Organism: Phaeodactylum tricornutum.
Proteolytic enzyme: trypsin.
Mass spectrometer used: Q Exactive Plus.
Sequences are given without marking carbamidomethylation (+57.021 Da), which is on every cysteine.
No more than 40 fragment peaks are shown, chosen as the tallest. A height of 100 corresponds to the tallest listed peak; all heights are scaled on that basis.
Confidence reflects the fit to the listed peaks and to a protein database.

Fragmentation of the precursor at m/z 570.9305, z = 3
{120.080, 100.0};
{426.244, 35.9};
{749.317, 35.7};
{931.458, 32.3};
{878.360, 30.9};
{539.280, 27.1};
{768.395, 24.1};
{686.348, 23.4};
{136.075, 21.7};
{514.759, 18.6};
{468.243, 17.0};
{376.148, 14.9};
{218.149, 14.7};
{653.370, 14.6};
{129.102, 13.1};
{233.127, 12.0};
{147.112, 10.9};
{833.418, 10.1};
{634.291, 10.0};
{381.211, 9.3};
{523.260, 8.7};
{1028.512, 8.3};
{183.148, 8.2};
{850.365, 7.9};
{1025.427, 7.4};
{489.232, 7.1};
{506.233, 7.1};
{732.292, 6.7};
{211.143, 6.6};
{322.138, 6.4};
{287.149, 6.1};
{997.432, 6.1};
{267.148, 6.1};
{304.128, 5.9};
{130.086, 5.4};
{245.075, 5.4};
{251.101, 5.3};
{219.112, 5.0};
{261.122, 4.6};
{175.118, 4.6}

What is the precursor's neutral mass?
1709.770 Da, the result of (m/z minus 1.00728) times 3.

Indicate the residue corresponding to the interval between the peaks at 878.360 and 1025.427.
The gap equals 147.067 and corresponds to phenylalanine (F), which has a residue mass of 147.068.

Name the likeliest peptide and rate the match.
  FRDSQDEFFASYAK	99%

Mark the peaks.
[(120.080, "F immonium"), (129.102, "y1-H2O"), (130.086, "y1-NH3"), (136.075, "Y immonium"), (147.112, "y1"), (218.149, "y2"), (219.112, "FA internal"), (245.075, "DE internal"), (251.101, "SY internal"), (287.149, "b2-NH3"), (304.128, "ASY-H2O internal"), (322.138, "ASY internal"), (381.211, "y3"), (468.243, "y4"), (506.233, "b4"), (539.280, "y5"), (634.291, "b5"), (686.348, "y6"), (732.292, "b6-NH3"), (749.317, "b6"), (833.418, "y7"), (850.365, "a7"), (878.360, "b7"), (997.432, "a8"), (1025.427, "b8")]
Likely also present: LPYDLNPPGR, charge 2, m/z 571.30; its peaks: y1 175.118, b2 211.143, y4 426.244, b4 489.232, y6 653.370, y7 768.395, y8 931.458, y9 1028.512